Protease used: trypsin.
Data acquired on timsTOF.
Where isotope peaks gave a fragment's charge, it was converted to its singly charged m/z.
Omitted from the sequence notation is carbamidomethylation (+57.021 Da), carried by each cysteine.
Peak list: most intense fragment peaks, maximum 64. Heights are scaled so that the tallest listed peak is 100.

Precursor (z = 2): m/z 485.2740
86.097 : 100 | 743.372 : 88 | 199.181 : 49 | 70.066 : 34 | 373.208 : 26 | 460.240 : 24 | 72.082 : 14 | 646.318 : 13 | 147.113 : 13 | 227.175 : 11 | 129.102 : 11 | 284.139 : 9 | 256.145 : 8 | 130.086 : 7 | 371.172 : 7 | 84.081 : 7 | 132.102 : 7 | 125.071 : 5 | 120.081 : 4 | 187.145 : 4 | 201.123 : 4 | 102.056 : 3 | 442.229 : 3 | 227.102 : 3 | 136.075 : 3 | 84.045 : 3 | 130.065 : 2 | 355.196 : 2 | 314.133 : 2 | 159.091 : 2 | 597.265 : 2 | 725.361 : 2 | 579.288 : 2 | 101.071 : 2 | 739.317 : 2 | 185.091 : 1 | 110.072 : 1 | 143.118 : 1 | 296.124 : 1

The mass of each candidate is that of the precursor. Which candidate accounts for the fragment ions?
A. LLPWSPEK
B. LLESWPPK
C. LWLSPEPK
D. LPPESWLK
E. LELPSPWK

Answer: A (LLPWSPEK). Matching b and y ions: 6 for A, 3 for B, 2 for C, 1 for D and 1 for E.

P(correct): 0.99
Peak labels: 70.066 imm(P), 84.045 imm(E-H2O), 84.081 imm(K-NH3), 86.097 imm(L/I), 102.056 imm(E), 129.102 y(1)-H2O, 130.086 y(1)-NH3, 147.113 y(1), 159.091 imm(W), 185.091 int(SP), 199.181 a(2), 227.102 int(PE), 227.175 b(2), 256.145 int(PW-CO), 284.139 int(PW), 296.124 int(SPE-H2O), 314.133 int(SPE), 355.196 y(3)-H2O, 371.172 int(PWS), 373.208 y(3), 442.229 y(4)-H2O, 460.240 y(4), 597.265 int(PWSPE), 646.318 y(5), 725.361 y(6)-H2O, 743.372 y(6)